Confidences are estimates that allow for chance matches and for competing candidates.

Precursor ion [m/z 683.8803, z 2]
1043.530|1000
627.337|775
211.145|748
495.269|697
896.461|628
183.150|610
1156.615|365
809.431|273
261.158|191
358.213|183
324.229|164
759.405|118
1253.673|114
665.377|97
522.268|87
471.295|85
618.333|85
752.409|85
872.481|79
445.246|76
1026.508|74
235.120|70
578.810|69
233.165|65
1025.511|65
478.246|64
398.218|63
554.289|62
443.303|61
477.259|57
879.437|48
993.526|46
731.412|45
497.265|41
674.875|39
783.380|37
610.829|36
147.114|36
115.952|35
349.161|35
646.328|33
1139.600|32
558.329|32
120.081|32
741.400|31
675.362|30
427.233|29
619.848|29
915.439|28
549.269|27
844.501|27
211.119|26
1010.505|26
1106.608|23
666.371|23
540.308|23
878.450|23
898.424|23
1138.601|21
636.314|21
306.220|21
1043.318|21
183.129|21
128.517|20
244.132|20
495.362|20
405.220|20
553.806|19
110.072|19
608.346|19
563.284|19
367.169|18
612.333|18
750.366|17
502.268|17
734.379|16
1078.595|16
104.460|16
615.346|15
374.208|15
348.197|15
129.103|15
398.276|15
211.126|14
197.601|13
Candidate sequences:
1) IPIFSGSGLPHNK (99%)
Molecular formula: C63H99N17O17
Theoretical neutral mass: 1365.7405 Da
Precursor mass error: +4.1 ppm
Cleavages seen: 12 of 12
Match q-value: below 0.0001
Source protein: A-type ATP synthase subunit B (atpB, Q6LYE6)
Position in protein: 152-164
Species: Methanococcus maripaludis
Neutral mass: 1365.746 Da
Order not shown by the fragments: none
Assigned peaks: 1043.530 is y10, 627.337 is y12^2, 211.145 is b2, 495.269 is y4, 896.461 is y9, 183.150 is a2, 1156.615 is y11, 809.431 is y8, 261.158 is y2, 358.213 is internal PIF, 324.229 is b3, 759.405 is b8, 1253.673 is y12, 665.377 is y6, 522.268 is y10^2, 471.295 is b4, 618.333 is y12-18^2, 752.409 is y7, 872.481 is b9, 445.246 is internal PIFS, 1026.508 is y10-17, 235.120 is internal PH, 578.810 is y11^2, 1025.511 is y10-18, 478.246 is y4-17, 398.218 is y3, 443.303 is a4, 477.259 is y4-18, 879.437 is y9-17, 731.412 is a8, 674.875 is p-18^2, 610.829 is b12^2, 147.114 is y1, 349.161 is internal PHN, 1139.600 is y11-17, 558.329 is b5, 120.081 is F immonium, 741.400 is b8-18, 675.362 is p-17^2, 844.501 is a9, 1106.608 is b11, 878.450 is y9-18, 1138.601 is y11-18, 306.220 is b3-18, 244.132 is y2-17, 405.220 is y8^2, 553.806 is b11^2, 110.072 is H immonium, 608.346 is y5, 502.268 is internal PIFSG, 615.346 is b6, 129.103 is y1-18

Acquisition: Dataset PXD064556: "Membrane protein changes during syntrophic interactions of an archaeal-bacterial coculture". The study's record names Nitratidesulfovibrio vulgaris str. Hildenborough and Methanococcus maripaludis S2. Sample details: treatment: monoculture; material: whole cells; medium: CCMA medium, anaerobic, 37 °C; time: stationary phase. The protease here was trypsin. MS2 spectra: HCD, acquired on Orbitrap Exploris 480.